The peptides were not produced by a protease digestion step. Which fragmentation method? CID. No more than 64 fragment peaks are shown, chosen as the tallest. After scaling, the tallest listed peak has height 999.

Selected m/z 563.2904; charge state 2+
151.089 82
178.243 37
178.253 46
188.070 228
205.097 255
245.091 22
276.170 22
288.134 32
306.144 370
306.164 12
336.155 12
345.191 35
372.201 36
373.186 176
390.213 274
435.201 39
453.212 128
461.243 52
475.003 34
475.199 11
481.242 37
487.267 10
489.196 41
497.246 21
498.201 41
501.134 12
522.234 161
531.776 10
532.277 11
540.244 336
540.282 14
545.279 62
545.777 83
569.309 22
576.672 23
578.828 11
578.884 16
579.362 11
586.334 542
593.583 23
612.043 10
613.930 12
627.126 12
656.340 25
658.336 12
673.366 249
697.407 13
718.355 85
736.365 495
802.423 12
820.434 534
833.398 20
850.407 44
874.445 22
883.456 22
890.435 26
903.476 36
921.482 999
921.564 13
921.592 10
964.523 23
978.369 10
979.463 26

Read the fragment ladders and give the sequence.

Precursor: m/z 563.2904; charge: 2+; neutral mass: 1124.566 Da.

For the y series, read from the C-terminus and start from water plus a proton (19.018):
y1 205.097: +186.079 = W
y2 306.144: +101.047 = T
y3 453.212: +147.068 = F
y4 540.244: +87.032 = S
y6 736.365: +196.121 = a gap that fits P + V (order open)
y7 850.407: +114.042 = N
Mass difference, last y ion to MH+: 275.17 = a gap that fits F + K (order open)

b-ion ladder, read starting at the N-terminus, from a single proton (1.007):
b2 276.170: +275.163 = a gap that fits F + K (order open)
b3 390.213: +114.043 = N
b4 487.267: +97.054 = P
b5 586.334: +99.067 = V
b6 673.366: +87.032 = S
b7 820.434: +147.068 = F
b8 921.482: +101.048 = T
From the last b ion to the whole peptide (MH+ - H2O): 186.08 = W

Reading, N- to C-terminus: [275.163 Da]NPVSFTW (unresolved stretches are given as masses).

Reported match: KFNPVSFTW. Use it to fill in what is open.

275.163: KF, 275.163 by calculation
Calculated mass 1124.565 Da; observed 1124.566 Da.

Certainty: confident, 99%
Fragment ions: 205.097 is y1; 276.170 is b2; 288.134 is y2-H2O; 306.144 is y2; 336.155 is SFT internal; 372.201 is b3-H2O; 373.186 is b3-NH3; 390.213 is b3; 435.201 is y3-H2O; 453.212 is y3; 461.243 is b8++; 487.267 is b4; 522.234 is y4-H2O; 532.277 is PVSFT internal; 540.244 is y4; 569.309 is b5-NH3; 586.334 is b5; 656.340 is b6-NH3; 673.366 is b6; 718.355 is y6-H2O; 736.365 is y6; 802.423 is b7-H2O; 820.434 is b7; 850.407 is y7; 903.476 is b8-H2O; 921.482 is b8; 979.463 is y8-H2O